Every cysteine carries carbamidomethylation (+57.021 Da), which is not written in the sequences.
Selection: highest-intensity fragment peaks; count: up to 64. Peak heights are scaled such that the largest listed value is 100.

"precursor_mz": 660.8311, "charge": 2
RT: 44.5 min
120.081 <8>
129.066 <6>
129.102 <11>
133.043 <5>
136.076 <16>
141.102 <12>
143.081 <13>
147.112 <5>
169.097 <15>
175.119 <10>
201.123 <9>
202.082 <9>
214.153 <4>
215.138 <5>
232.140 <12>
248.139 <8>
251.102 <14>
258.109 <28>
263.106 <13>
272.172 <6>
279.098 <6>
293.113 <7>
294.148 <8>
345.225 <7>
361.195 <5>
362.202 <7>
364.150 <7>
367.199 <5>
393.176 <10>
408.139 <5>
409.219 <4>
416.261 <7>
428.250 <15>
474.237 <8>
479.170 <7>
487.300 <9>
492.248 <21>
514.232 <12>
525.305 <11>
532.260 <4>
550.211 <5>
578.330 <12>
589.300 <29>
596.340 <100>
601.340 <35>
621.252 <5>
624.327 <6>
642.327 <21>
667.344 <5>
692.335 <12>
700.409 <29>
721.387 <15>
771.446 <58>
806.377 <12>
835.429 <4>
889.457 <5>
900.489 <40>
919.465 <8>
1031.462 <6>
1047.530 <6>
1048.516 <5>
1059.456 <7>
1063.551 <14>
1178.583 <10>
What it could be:
1. AADYEAVNAALGR [50%]
2. AADYEAVNAAIGR [50%]
Precursor neutral mass: 1319.648 Da
Fragment annotation for the leading candidate:
771.446	y(8)
900.489	y(9)
601.340	y(6)
700.409	y(7)
258.109	b(3)
136.076	imm. Y
1063.551	y(10)
143.081	b(2)
232.140	y(2)
175.119	y(1)
1178.583	y(11)
487.300	y(5)
416.261	y(4)
345.225	y(3)
364.150	int. YEA
408.139	int. DYE
550.211	b(5)
621.252	b(6)

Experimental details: Digestion protease: trypsin. The experiment used HCD for fragmentation.